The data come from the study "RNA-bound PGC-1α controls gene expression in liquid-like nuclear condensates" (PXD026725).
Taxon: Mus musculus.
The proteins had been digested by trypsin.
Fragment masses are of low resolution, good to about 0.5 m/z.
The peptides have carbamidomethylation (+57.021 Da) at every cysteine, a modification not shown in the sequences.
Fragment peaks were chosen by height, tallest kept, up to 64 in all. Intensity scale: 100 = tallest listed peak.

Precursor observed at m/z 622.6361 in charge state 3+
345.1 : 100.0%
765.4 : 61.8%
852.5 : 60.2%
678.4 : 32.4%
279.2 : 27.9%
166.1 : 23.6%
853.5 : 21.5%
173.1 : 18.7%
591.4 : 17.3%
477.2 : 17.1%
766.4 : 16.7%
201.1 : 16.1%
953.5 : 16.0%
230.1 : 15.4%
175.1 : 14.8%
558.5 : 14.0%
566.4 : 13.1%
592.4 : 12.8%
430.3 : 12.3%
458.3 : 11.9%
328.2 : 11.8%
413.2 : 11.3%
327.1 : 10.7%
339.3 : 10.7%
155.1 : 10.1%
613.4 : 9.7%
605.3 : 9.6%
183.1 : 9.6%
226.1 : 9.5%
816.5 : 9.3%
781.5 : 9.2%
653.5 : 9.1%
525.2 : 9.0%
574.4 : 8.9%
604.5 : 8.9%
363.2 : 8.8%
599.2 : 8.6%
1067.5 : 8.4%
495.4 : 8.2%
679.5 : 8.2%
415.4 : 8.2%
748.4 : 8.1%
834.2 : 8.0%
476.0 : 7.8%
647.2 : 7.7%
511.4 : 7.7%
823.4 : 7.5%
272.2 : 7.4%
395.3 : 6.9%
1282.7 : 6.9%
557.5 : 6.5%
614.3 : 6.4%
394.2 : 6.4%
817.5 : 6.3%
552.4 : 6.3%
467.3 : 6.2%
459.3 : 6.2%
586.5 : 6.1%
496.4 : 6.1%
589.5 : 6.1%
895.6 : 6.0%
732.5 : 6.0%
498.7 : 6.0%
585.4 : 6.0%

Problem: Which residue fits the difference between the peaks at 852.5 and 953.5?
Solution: Observed difference: 101.0. Matching residue: threonine (T). Residue mass: 101.0.

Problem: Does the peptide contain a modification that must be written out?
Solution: No, none.

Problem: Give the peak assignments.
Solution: y1 +R at 175.1 | y3 +ST at 363.2 | y5 +NN at 591.4 | y6 +S at 678.4 | y7 +S at 765.4 | y8 +S at 852.5 | y9 +T at 953.5 | y10 +N at 1067.5 | y12 +SQ at 1282.7 | b2 +EA at 201.1 | b3 +A at 272.2 | y3-H2O at 345.1 | y7-NH3 at 748.4 | y11-H2O^2 at 589.5 | y14-H2O^2 at 732.5 | b2-H2O at 183.1 | b5-H2O at 495.4 | b6-H2O at 566.4 | b7-H2O at 653.5 | b8-H2O at 781.5 | b9-H2O at 895.6 | a2 at 173.1 | y4 or y9^2 at 477.2 | y6 isotope at 679.5 | y7 isotope at 766.4 | y8 isotope at 853.5

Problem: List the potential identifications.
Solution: EAALKASQNTSSSNNSTR 0.99

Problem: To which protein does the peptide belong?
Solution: Zinc finger RNA-binding protein (Zfr, O88532), residues 359 to 376.

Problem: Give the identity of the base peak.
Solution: mz=345.1; ion=y3-H2O; description=the last 3 residues (STR), charge 1+ after loss of water

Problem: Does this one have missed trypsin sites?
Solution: Yes, 1: after K5.